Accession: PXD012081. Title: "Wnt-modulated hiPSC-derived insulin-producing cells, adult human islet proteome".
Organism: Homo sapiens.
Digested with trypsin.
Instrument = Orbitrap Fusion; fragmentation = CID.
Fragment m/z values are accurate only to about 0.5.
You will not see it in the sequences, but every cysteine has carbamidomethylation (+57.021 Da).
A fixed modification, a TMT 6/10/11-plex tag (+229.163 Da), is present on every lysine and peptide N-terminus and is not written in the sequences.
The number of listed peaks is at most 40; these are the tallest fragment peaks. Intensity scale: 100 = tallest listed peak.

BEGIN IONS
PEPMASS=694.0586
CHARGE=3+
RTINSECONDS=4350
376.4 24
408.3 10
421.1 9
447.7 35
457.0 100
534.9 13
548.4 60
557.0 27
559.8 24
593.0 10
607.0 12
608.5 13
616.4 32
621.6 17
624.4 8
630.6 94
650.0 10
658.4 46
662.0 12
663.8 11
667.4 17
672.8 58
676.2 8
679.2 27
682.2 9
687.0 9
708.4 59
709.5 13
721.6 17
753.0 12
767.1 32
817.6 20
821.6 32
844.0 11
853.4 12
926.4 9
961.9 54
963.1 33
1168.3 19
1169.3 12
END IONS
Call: SVRPGADVTFICTAK, probability 99%
Modifications: only the fixed ones
Molecular formula: C86[13C]8H156N22[15N]2O26S
Monoisotopic mass: 2079.1552 Da
Explained intensity: 48%
Bond coverage: 7 of 14
Protein match: Basement membrane-specific heparan sulfate proteoglycan core protein (HSPG2, P98160)
Position in protein: 1782-1796
Organism: Homo sapiens
Measured neutral mass: 2079.154 Da
Cleavage: one end was not made by the enzyme
Residues the ladder does not order: S1-D7, V8-T9
What each peak is: {"y1": 376.4, "b7++": 457.0, "y3": 548.4, "b9++": 557.0, "b10-H2O++": 621.6, "b10++": 630.6, "b11++": 687.0, "y4": 708.4, "y4 isotope": 709.5, "b12++": 767.1, "b13++": 817.6, "y5": 821.6, "b14++": 853.4}